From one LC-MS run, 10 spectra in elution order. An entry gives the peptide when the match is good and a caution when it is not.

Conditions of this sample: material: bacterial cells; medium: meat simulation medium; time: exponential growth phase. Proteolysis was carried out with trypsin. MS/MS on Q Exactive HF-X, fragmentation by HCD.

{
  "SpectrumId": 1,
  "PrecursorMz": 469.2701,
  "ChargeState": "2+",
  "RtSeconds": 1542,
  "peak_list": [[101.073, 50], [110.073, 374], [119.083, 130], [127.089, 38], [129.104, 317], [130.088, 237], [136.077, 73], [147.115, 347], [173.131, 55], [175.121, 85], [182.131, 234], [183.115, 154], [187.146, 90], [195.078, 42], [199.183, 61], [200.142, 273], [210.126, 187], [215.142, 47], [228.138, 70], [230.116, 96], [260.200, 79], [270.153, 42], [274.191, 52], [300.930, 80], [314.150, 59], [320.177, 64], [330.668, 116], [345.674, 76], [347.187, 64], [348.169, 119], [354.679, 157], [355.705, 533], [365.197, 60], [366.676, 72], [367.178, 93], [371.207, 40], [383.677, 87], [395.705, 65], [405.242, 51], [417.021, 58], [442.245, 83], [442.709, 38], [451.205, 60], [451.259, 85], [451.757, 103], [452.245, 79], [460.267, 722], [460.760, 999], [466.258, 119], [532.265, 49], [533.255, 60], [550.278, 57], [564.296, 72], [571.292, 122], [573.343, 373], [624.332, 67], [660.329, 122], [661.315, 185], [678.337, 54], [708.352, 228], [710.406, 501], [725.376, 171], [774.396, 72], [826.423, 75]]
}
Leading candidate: QVHGQQIK
Estimated confidence: very strong
Order not shown by the fragments: G4-Q5
Peak labels: 101.07 = a1; 110.07 = imm(H); 129.10 = y1-H2O; 130.09 = y1-NH3; 147.12 = y1; 200.14 = a2; 210.13 = b2-H2O; 228.14 = b2; 260.20 = y2; 314.15 = internal-GQQ; 330.67 = b6-H2O++; 347.19 = b3-H2O; 348.17 = b3-NH3; 355.71 = y6++; 365.20 = b3; 405.24 = y7++; 460.27 = precursor-H2O++; 460.76 = precursor-NH3++; 532.27 = b5-H2O; 533.26 = b5-NH3; 550.28 = b5; 573.34 = y5; 660.33 = b6-H2O; 661.32 = b6-NH3; 678.34 = b6; 710.41 = y6; 774.40 = b7-NH3

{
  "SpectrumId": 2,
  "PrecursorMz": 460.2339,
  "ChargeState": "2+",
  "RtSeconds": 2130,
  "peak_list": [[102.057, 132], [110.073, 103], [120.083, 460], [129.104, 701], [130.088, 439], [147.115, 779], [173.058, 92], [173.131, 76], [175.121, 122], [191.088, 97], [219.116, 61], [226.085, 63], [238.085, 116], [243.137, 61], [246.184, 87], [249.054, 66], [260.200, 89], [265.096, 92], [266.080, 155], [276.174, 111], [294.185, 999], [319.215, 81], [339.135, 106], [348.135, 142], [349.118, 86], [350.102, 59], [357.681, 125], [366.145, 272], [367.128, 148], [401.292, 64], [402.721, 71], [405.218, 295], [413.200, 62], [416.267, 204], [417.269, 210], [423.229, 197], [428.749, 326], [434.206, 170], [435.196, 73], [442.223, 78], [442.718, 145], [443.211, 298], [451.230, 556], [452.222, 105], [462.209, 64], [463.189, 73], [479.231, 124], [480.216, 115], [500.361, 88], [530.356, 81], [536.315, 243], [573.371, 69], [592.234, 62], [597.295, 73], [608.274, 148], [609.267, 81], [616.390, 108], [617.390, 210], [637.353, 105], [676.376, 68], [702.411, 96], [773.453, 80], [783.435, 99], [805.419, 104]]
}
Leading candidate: N(-17.03)QGTLEFK
Estimated confidence: weak
Alternatives: NQ(-17.03)GTLEFK (very weak)
These differ only in where the modification sits.
Peak labels for the first candidate: 102.06 = imm(E); 120.08 = imm(F); 129.10 = y1-H2O; 130.09 = y1-NH3; 147.12 = y1; 226.09 = b2; 243.14 = internal-LE; 265.10 = b3-H2O; 266.08 = b3-NH3; 276.17 = y2-H2O; 294.19 = y2; 366.15 = b4-H2O; 367.13 = b4-NH3; 402.72 = y7-H2O++; 405.22 = y3-H2O; 423.23 = y3; 451.23 = precursor-H2O++; 479.23 = b5-H2O; 480.22 = b5-NH3; 536.32 = y4; 608.27 = b6-H2O; 676.38 = y6-H2O; 805.42 = y7-NH3

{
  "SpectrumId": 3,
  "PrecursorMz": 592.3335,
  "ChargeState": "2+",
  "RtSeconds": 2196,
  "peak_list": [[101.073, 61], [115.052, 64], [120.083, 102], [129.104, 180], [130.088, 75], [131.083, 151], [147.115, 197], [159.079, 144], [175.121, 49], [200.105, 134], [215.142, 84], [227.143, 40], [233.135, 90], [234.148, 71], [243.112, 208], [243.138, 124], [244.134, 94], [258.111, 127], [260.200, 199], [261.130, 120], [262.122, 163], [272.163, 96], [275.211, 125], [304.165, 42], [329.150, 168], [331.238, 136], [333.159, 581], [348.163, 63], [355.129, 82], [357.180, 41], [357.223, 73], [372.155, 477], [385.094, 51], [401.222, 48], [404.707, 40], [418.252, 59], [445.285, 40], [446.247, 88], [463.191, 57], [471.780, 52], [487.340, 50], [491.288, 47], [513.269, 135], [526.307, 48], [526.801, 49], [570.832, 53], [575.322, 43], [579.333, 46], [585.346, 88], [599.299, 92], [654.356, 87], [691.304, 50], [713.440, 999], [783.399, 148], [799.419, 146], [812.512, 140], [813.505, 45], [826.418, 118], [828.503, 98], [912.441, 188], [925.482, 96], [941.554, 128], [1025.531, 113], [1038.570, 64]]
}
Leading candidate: (+43.01)-AQEVPEAIRK
Estimated confidence: strong
Order not shown by the fragments: P5-E6, A7-R9
Peak labels: 101.07 = imm(Q); 115.05 = b1; 129.10 = y1-H2O; 130.09 = y1-NH3; 147.12 = y1; 243.11 = b2; 355.13 = b3-NH3; 357.18 = internal-QEV; 357.22 = y6++; 372.16 = b3; 487.34 = y4; 526.31 = y9-H2O++; 526.80 = y9-NH3++; 713.44 = y6; 812.51 = y7; 941.55 = y8

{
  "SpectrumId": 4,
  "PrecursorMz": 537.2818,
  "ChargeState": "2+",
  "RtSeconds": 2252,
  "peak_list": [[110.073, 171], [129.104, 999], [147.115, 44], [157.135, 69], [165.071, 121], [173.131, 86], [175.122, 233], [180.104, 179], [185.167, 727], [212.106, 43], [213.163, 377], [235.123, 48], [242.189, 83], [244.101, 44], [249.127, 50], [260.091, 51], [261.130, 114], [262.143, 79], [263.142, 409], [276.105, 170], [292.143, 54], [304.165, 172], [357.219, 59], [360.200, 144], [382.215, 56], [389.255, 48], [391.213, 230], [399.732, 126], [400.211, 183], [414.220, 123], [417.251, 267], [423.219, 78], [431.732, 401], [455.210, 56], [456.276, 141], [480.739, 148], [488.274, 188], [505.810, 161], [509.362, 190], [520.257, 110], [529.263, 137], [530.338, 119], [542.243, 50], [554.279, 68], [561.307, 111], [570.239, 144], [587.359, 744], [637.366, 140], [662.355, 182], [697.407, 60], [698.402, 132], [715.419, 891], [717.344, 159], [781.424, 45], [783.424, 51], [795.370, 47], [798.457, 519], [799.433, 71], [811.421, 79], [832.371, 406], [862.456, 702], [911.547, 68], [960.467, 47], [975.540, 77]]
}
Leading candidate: LKDYGPHPF
Estimated confidence: strong
Organism: Leuconostoc gasicomitatum
Order not shown by the fragments: G5-H7, P8-F9
Peak labels: 110.07 = imm(H); 242.19 = b2; 263.14 = y2; 357.22 = b3; 480.74 = y8++; 554.28 = y5; 717.34 = y6; 783.42 = a7; 811.42 = b7; 832.37 = y7; 960.47 = y8

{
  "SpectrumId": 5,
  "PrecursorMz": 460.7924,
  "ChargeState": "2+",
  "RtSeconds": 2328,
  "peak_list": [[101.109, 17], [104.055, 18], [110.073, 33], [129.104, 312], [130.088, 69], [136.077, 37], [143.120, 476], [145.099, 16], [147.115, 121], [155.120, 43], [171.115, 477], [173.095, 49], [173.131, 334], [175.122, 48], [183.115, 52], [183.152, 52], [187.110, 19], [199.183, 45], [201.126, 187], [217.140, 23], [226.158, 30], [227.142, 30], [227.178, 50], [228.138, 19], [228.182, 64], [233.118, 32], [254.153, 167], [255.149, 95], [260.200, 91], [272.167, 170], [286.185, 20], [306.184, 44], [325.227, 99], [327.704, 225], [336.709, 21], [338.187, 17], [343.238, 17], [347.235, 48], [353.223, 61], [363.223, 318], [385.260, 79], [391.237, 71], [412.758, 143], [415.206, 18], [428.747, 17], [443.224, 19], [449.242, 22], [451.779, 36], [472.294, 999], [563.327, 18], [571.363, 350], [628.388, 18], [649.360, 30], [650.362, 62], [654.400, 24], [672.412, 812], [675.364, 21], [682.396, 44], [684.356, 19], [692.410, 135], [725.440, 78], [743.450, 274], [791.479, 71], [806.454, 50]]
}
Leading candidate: KVTMLSLK at M+1
Estimated confidence: moderate
Peak labels: 101.11 = a1; 104.06 = imm(M); 129.10 = y1-H2O; 130.09 = y1-NH3; 147.12 = y1; 260.20 = y2; 347.24 = y3; 451.78 = precursor-NH3++; 692.41 = y6; 791.48 = y7

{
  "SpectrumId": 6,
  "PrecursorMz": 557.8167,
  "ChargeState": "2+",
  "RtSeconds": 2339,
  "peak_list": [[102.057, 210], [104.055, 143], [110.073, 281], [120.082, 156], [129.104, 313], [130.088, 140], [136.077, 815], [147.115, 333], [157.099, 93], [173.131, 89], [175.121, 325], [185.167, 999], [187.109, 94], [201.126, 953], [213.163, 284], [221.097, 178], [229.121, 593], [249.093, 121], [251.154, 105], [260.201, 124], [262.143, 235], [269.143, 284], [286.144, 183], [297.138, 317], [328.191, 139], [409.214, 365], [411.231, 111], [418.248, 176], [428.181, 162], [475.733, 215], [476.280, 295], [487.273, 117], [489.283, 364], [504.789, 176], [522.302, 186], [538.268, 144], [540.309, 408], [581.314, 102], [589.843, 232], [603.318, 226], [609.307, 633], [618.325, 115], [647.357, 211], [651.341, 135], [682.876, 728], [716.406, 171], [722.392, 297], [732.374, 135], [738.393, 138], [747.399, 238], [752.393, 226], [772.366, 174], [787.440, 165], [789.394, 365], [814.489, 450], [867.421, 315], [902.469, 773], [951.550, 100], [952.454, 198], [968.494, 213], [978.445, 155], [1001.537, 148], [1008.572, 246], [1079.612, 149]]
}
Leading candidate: IVDAINNN(+0.98)IK
Estimated confidence: weak
Alternatives: IVDAINN(+0.98)NIK (very weak); IVDAIN(+0.98)NNIK (very weak)
These differ only in where the modification sits.
Peak labels for the first candidate: 129.10 = y1-H2O; 130.09 = y1-NH3; 147.12 = y1; 185.17 = a2; 213.16 = b2; 260.20 = y2; 286.14 = internal-VDA; 328.19 = b3; 603.32 = y5; 716.41 = y6; 722.39 = b7-H2O; 787.44 = y7; 902.47 = y8; 1001.54 = y9

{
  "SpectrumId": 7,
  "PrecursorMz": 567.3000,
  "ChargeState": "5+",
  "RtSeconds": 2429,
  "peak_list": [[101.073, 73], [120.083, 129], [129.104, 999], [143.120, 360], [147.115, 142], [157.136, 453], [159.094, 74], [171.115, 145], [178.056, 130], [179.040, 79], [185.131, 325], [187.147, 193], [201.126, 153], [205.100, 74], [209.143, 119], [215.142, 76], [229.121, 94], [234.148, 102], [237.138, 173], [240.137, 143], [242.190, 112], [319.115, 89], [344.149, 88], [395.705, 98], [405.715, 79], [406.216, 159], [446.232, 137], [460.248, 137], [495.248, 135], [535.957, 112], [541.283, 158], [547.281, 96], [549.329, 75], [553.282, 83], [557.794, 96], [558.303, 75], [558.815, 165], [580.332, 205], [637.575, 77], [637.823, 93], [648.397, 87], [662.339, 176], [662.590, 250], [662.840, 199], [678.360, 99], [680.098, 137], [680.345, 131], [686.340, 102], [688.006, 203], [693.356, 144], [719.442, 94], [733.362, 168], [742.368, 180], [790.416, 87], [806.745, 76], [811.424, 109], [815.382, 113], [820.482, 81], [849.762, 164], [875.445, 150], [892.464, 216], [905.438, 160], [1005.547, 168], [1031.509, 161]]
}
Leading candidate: IAVEDLKPSEDSAEKITVDSDKPSEK at M+2
Estimated confidence: strong
Organism: Leuconostoc gasicomitatum
Order not shown by the fragments: I1-A2, D5-K7, P8-I16, T17-V18, S20-K22, P23-E25
Peak labels: 129.10 = y1-H2O; 147.12 = y1; 157.14 = a2; 185.13 = b2; 344.15 = internal-VED; 395.71 = y7++; 460.25 = y4; 553.28 = y10++; 686.34 = y6-NH3; 688.01 = y19+++; 790.42 = y7; 806.75 = y22+++; 849.76 = y23+++; 905.44 = y8; 1031.51 = y19++

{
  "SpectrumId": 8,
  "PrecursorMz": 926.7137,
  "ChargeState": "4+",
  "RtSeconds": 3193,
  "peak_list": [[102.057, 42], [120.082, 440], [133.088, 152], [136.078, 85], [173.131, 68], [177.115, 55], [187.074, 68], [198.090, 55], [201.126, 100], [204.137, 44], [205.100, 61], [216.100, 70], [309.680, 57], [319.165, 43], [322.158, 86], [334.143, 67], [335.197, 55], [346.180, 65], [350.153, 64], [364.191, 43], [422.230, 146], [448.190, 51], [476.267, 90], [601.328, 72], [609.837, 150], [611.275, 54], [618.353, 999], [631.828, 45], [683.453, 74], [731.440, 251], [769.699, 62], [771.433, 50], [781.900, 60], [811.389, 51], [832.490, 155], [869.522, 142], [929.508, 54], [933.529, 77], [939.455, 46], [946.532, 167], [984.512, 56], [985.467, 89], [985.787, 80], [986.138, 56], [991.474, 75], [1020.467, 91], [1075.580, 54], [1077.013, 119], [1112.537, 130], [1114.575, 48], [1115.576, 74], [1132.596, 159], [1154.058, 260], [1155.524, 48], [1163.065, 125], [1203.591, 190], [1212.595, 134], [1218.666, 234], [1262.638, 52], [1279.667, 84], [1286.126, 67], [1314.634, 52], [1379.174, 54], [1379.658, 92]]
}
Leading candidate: ISYINAHGTATGAN(+0.98)DSGEAHAIATVFGENTLPVSSTK at M+1
Estimated confidence: weak
Alternatives: ISYIN(+0.98)AHGTATGANDSGEAHAIATVFGENTLPVSSTK at M+1 (weak)
Peak labels for the first candidate: 102.06 = imm(E); 120.08 = imm(F); 136.08 = imm(Y); 173.13 = a2; 187.07 = internal-AN(+0.98); 198.09 = internal-NT-H2O; 201.13 = b2; 205.10 = internal-FG; 216.10 = internal-NT; 309.68 = y6++; 334.14 = internal-FGE; 335.20 = y3; 346.18 = b3-H2O; 364.19 = b3; 422.23 = y4; 448.19 = internal-FGEN; 601.33 = y6-NH3; 618.35 = y6; 631.83 = y12-NH3++; 731.44 = y7; 832.49 = y8; 929.51 = y9-NH3; 946.53 = y9; 991.47 = b30+++; 1020.47 = b21++; 1075.58 = y10; 1077.01 = b22++; 1112.54 = b23++; 1115.58 = y11-NH3; 1132.60 = y11; 1154.06 = b24-H2O++; 1163.07 = b24++; 1203.59 = b25-H2O++; 1212.60 = b25++; 1262.64 = y12-NH3; 1279.67 = y12; 1286.13 = b26++; 1314.63 = b27++

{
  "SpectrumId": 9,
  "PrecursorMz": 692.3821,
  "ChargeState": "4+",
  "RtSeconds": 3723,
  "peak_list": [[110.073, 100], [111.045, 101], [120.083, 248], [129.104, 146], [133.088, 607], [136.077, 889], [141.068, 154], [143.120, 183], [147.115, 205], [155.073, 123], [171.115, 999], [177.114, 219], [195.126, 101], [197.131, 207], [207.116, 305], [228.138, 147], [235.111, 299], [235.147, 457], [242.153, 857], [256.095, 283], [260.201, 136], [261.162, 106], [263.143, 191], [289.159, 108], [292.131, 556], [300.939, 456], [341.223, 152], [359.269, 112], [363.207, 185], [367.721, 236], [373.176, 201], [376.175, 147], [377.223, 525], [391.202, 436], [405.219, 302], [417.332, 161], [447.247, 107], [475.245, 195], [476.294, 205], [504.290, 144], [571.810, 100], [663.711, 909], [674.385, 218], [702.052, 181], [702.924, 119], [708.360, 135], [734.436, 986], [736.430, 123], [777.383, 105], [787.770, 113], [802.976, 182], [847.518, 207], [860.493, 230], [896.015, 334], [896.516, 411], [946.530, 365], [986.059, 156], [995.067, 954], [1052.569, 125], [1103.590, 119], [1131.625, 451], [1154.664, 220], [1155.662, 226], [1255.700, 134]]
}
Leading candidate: IGAYVGTDPTADSLHLGHLIPFMVLK at M+1
Estimated confidence: very strong
Order not shown by the fragments: I1-G2, G6-T7, S13-L14, H15-L19, P21-M23
Peak labels: 110.07 = imm(H); 120.08 = imm(F); 129.10 = y1-H2O; 136.08 = imm(Y); 143.12 = a2; 147.12 = y1; 171.12 = b2; 207.12 = internal-AY-CO; 235.11 = internal-AY; 235.15 = internal-YV-CO; 242.15 = b3; 260.20 = y2; 263.14 = internal-YV; 292.13 = internal-GAY; 359.27 = y3; 367.72 = y6++; 373.18 = internal-VGTD; 376.18 = internal-PFM; 377.22 = a4; 391.20 = internal-GAYV; 405.22 = b4; 475.25 = internal-PFMV; 476.29 = a5; 504.29 = b5; 663.71 = y18+++; 702.05 = y19+++; 702.92 = y12++; 734.44 = y6; 777.38 = b8; 787.77 = y22+++; 802.98 = y14++; 847.52 = y7; 860.49 = y15++; 896.02 = y16++; 896.52 = y16++ M+1; 946.53 = y17++; 986.06 = y18-H2O++; 995.07 = y18++; 1052.57 = y19++; 1131.63 = y21++

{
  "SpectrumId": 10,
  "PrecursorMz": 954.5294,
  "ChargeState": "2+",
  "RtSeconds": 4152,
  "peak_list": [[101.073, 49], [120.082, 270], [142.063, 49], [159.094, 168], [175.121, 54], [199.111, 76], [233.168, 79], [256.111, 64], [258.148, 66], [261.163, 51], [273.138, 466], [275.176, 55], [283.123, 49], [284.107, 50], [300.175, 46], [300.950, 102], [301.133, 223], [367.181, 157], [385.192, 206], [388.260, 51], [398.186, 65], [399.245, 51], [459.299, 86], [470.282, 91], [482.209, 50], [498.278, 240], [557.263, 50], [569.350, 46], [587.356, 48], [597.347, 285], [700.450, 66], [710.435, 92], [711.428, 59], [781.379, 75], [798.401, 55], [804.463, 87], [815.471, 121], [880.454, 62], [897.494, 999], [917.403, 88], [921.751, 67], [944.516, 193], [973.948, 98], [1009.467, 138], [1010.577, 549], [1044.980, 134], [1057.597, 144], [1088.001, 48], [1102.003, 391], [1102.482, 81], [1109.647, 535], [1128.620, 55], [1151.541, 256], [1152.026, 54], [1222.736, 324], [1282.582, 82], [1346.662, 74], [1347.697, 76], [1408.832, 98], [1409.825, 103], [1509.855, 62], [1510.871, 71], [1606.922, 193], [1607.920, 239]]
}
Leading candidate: NWPTWLVIPSYIVYR at M+1
Estimated confidence: very strong
Organism: Leuconostoc gasicomitatum
Order not shown by the fragments: N1-W2, T4-W5, P9-Y14
Peak labels: 159.09 = imm(W); 175.12 = y1; 199.11 = internal-PT; 273.14 = a2; 283.12 = b2-H2O; 284.11 = b2-NH3; 300.18 = internal-WL; 301.13 = b2; 367.18 = internal-WPT-H2O; 385.19 = internal-WPT; 398.19 = b3; 399.25 = internal-WLV; 482.21 = b4-NH3; 498.28 = internal-PTWL; 597.35 = internal-PTWLV; 710.44 = internal-PTWLVI; 781.38 = b6-NH3; 798.40 = b6; 880.45 = b7-NH3; 897.49 = y7; 1010.58 = y8; 1109.65 = y9; 1222.74 = y10; 1509.86 = y12; 1510.87 = y12 M+1; 1606.92 = y13; 1607.92 = y13 M+1